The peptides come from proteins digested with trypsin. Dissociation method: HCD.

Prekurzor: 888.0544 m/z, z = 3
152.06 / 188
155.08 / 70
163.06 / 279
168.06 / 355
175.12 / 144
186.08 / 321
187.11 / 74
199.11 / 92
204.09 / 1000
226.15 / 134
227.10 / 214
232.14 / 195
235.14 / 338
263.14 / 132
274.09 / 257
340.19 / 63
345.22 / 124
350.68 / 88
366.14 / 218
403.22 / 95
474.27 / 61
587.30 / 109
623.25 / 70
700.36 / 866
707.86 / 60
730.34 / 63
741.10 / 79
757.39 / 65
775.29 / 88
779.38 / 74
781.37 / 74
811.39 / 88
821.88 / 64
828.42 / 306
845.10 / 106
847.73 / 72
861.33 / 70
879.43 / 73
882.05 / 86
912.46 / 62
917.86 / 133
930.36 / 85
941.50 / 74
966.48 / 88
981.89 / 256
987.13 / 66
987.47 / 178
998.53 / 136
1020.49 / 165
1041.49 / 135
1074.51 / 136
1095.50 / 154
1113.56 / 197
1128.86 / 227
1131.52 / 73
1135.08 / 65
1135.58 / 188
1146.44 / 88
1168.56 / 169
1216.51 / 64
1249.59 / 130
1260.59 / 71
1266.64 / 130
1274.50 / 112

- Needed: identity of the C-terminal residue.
  R, arginine.

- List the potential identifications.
  DNQHQGSYSEGAQM(ox)N(deam)GIQPEEIGR
Confidence: secure, 99%
Other candidates: none in contention

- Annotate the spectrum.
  [(175.12, "y1"), (232.14, "y2"), (345.22, "y3"), (474.27, "y4"), (700.36, "y6"), (350.68, "y6++"), (828.42, "y7"), (941.50, "y8"), (998.53, "y9"), (1113.56, "y10"), (1260.59, "y11"), (730.34, "y13++"), (623.25, "b5"), (930.36, "b8"), (1146.44, "b10"), (1274.50, "b12"), (775.29, "b14++"), (861.33, "b16++"), (917.86, "b17++"), (981.89, "b18++"), (811.39, "y7-NH3"), (882.05, "parent-H2O+++")]